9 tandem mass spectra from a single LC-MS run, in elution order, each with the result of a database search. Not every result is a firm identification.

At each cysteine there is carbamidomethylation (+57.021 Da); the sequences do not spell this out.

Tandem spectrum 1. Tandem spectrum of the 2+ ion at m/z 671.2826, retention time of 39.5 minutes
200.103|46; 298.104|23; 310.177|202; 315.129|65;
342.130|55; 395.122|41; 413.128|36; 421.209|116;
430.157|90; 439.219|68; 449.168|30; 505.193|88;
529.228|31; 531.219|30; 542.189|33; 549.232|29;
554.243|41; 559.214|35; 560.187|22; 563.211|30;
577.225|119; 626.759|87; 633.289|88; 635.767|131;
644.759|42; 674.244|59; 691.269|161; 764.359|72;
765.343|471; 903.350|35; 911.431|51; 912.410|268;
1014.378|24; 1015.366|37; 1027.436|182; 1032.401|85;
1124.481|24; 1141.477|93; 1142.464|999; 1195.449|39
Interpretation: AQDDFNPN(+0.98)EYK [secure]
Modified residues: deamidation on N8 | Formula: C58H80N14O23 | Calculated mass: 1340.5521 Da | Protein: Serine-repeat antigen protein 6 (SERA6, Q9TY96) | Neutral mass: 1340.551 Da | Order taken from the database: none
What each peak is: b2 = 200.103, b3-NH3 = 298.104, y2 = 310.177, b3 = 315.129, int. PN(+0.98)E = 342.130, b4-NH3 = 413.128, y3-H2O = 421.209, b4 = 430.157, y3 = 439.219, int. PN(+0.98)EY = 505.193, a5 = 549.232, y4 = 554.243, b5-H2O = 559.214, b5 = 577.225, y10-H2O++ = 626.759, y5-H2O = 633.289, y10++ = 635.767, b6-NH3 = 674.244, b6 = 691.269, y6 = 765.343, b8 = 903.350, y7 = 912.410, b9-H2O = 1014.378, b9-NH3 = 1015.366, y8 = 1027.436, b9 = 1032.401, y9 = 1142.464, b10 = 1195.449

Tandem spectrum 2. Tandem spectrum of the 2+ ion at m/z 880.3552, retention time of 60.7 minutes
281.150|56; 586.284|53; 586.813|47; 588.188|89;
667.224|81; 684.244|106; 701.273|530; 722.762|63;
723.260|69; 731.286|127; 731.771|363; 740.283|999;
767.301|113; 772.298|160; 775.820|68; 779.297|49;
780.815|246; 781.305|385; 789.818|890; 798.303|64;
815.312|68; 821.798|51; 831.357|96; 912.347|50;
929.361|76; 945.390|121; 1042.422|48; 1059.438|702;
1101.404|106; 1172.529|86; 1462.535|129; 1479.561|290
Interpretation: DDENNINNGDTNYVY [probable]
Modified residues: none | Formula: C72H102N20O32 | Calculated mass: 1758.6969 Da | Protein: Serine-repeat antigen protein 6 (SERA6, Q9TY96) | Neutral mass: 1758.696 Da | Order taken from the database: D1-N5, G9-D10, T11-Y13, V14-Y15
What each peak is: y2 = 281.150, b5 = 588.188, b6-NH3 = 684.244, b6 = 701.273, b7 = 815.312, y7 = 831.357, b8 = 929.361, y8 = 945.390, y9-NH3 = 1042.422, y9 = 1059.438, b10 = 1101.404, y10 = 1172.529, b13-NH3 = 1462.535, b13 = 1479.561

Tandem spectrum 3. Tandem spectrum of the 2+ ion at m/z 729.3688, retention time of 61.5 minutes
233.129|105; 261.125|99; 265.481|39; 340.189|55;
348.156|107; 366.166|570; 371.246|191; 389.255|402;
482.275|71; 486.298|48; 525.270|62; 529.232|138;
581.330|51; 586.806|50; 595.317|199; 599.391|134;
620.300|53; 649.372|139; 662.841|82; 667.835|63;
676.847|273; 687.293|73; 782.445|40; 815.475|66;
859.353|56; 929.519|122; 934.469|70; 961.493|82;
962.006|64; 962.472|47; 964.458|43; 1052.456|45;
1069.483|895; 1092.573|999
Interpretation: KFLPLESNYPYS [secure]
Modified residues: none | Formula: C70H100N14O20 | Calculated mass: 1456.7238 Da | Protein: Serine-repeat antigen protein 6 (SERA6, Q9TY96) | Neutral mass: 1456.723 Da | Order taken from the database: K1-L3, E6-S7
What each peak is: int. YP-CO = 233.129, int. YP = 261.125, int. PLE = 340.189, y3-H2O = 348.156, y3 = 366.166, b3-H2O = 371.246, b3 = 389.255, b4 = 486.298, y4 = 529.232, b10-NH3++ = 586.806, b10++ = 595.317, b5 = 599.391, b11-H2O++ = 667.835, b11++ = 676.847, b7 = 815.475, y7 = 859.353, b8 = 929.519, y9-NH3 = 1052.456, y9 = 1069.483, b9 = 1092.573

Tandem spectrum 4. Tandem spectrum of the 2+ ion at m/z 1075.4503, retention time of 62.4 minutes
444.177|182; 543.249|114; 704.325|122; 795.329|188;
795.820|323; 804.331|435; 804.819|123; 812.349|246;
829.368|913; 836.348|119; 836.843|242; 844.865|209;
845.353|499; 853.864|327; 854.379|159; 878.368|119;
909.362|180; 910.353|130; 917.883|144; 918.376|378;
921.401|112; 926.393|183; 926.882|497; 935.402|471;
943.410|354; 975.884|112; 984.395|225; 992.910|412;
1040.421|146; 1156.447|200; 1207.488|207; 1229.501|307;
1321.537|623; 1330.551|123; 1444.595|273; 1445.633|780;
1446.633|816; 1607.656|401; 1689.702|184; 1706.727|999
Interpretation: KDDENNINNGDTNYVYDF [secure]
Modified residues: none | Formula: C91H128N24O37 | Calculated mass: 2148.8872 Da | Protein: Serine-repeat antigen protein 6 (SERA6, Q9TY96) | Neutral mass: 2148.886 Da | Order taken from the database: K1-I7, N9-D11
What each peak is: y3 = 444.177, y4 = 543.249, b14-H2O++ = 795.329, b14-NH3++ = 795.820, b14++ = 804.331, b7-NH3 = 812.349, b7 = 829.368, b15-H2O++ = 844.865, b15-NH3++ = 845.353, b15++ = 853.864, y7 = 921.401, b8-NH3 = 926.393, b16-NH3++ = 926.882, b16++ = 935.402, b8 = 943.410, b17-NH3++ = 984.395, b17++ = 992.910, b9-NH3 = 1040.421, y10 = 1207.488, b11 = 1229.501, y11 = 1321.537, b12 = 1330.551, b13 = 1444.595, b14 = 1607.656, b15-NH3 = 1689.702, b15 = 1706.727

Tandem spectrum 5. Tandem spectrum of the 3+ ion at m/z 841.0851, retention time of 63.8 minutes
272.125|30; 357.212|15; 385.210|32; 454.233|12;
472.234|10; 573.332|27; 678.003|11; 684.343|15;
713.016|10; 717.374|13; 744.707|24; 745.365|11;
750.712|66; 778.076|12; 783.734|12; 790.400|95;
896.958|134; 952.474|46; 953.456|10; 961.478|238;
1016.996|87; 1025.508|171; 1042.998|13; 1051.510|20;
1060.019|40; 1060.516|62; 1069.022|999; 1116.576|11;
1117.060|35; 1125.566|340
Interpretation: N(+0.98)GVISQENVFDTSESLNLPSNKK [probable]
Modified residues: deamidation on N1 | Formula: C107H173N29O41 | Calculated mass: 2520.2344 Da | Protein: Serine-repeat antigen protein 6 (SERA6, Q9TY96) | Neutral mass: 2520.233 Da | Order taken from the database: N1-G2, N8-V9, F10-L18, P19-K23
What each peak is: b3 = 272.125, a4 = 357.212, b4 = 385.210, b5-H2O = 454.233, b5 = 472.234, y5 = 573.332, y20+++ = 750.712, y21+++ = 783.734, y14++ = 790.400, y16++ = 896.958, y17-H2O++ = 952.474, y17++ = 961.478, y18-NH3++ = 1016.996, y18++ = 1025.508, y19-H2O++ = 1060.019, y19-NH3++ = 1060.516, y19++ = 1069.022, y20-NH3++ = 1117.060, y20++ = 1125.566

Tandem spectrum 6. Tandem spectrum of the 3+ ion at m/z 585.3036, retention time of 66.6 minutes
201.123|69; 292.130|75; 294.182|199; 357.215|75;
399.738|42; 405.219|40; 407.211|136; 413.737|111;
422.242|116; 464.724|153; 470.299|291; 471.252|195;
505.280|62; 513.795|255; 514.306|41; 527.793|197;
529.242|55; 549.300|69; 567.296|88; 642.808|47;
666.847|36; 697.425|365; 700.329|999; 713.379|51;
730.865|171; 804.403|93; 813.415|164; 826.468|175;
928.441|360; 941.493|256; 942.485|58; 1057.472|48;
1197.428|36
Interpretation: KDLINLEDLDYQFK [secure]
Modified residues: none | Formula: C80H124N18O26 | Calculated mass: 1752.8934 Da | Protein: Serine-repeat antigen protein 6 (SERA6, Q9TY96) | Neutral mass: 1752.889 Da | Order taken from the database: K1-L3, N5-L6, D10-Y11
What each peak is: int. YQ = 292.130, y2 = 294.182, b3 = 357.215, y3-NH3 = 405.219, y6++ = 407.211, b7++ = 413.737, y3 = 422.242, y7++ = 464.724, b4 = 470.299, b8++ = 471.252, b9++ = 527.793, y8++ = 529.242, y4-H2O = 567.296, y10++ = 642.808, b11++ = 666.847, b6 = 697.425, y5 = 700.329, b12++ = 730.865, b13++ = 804.403, y6 = 813.415, b7 = 826.468, y7 = 928.441, b8 = 941.493, y8 = 1057.472

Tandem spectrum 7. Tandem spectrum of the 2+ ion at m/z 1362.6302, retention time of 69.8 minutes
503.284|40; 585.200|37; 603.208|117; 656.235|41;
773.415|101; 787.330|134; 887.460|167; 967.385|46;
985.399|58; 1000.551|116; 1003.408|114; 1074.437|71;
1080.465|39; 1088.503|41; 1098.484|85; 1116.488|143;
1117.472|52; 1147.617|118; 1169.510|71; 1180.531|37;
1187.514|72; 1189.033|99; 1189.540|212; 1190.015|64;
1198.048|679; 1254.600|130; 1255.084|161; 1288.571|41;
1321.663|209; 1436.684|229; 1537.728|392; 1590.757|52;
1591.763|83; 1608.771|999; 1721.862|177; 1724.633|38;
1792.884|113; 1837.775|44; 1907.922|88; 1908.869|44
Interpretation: unidentified
Neutral mass: 2723.246 Da

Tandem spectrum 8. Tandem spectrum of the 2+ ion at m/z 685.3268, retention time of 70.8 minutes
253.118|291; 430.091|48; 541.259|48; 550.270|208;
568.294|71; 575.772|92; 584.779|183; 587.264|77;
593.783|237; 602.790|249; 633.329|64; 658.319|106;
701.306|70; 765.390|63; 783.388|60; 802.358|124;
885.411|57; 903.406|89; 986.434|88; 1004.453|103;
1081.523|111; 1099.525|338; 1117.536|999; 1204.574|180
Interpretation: VGSDDLNTTTISF [secure]
Modified residues: none | Formula: C58H92N14O24 | Calculated mass: 1368.6409 Da | Protein: Serine-repeat antigen protein 6 (SERA6, Q9TY96) | Neutral mass: 1368.639 Da | Order taken from the database: V1-L6
What each peak is: y2 = 253.118, y5 = 568.294, b6 = 587.264, b7 = 701.306, y7 = 783.388, b8 = 802.358, b9 = 903.406, b10-H2O = 986.434, b10 = 1004.453, b11-H2O = 1099.525, b11 = 1117.536, b12 = 1204.574

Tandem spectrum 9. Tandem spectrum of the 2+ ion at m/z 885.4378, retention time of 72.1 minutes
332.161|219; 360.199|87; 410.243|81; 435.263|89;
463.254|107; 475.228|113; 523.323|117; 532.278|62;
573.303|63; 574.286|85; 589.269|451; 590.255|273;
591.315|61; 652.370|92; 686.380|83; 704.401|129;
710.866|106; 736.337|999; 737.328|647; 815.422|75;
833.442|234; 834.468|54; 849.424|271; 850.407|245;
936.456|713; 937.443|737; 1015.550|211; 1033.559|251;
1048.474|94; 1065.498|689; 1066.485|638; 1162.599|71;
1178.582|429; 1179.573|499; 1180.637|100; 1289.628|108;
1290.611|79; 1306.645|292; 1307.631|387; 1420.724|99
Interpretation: YSVIQLESLFN(+0.98)DNAR [probable]
Modified residues: deamidation on N11 | Formula: C78H120N20O27 | Calculated mass: 1768.8632 Da | Protein: Serine-repeat antigen protein 6 (SERA6, Q9TY96) | Neutral mass: 1768.861 Da | Order taken from the database: Y1-V3, N13-R15
What each peak is: b3-H2O = 332.161, y3 = 360.199, a4 = 435.263, b4 = 463.254, y4 = 475.228, b5-H2O = 573.303, b5-NH3 = 574.286, y5 = 590.255, b5 = 591.315, b6-H2O = 686.380, b6 = 704.401, y12++ = 710.866, y6 = 737.328, b7-H2O = 815.422, b7 = 833.442, y7 = 850.407, y8 = 937.443, b9-H2O = 1015.550, b9 = 1033.559, y9-H2O = 1048.474, y9 = 1066.485, y10 = 1179.573, b10 = 1180.637, y11-H2O = 1289.628, y11-NH3 = 1290.611, y11 = 1307.631, y12 = 1420.724

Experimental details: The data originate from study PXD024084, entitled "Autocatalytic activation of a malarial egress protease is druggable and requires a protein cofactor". The sample under study is from Plasmodium falciparum 3D7. The study examines how the malaria parasite egress protease SERA6 is activated at egress. Internally HA-tagged SERA6 (SERA6-mTAP) was immunoprecipitated from schizonts sampled over the course of egress. Coomassie-stained gel bands were analysed by peptide mapping to define the processed SERA6 species and co-purifying proteins. The sample: material: schizonts (in human erythrocytes); extract: anti-HA immunoprecipitate, SDS-PAGE gel band; fraction: gel band B. Protease for the digest: trypsin. Instrument used: Orbitrap Fusion Lumos. Fragmentation used: CID.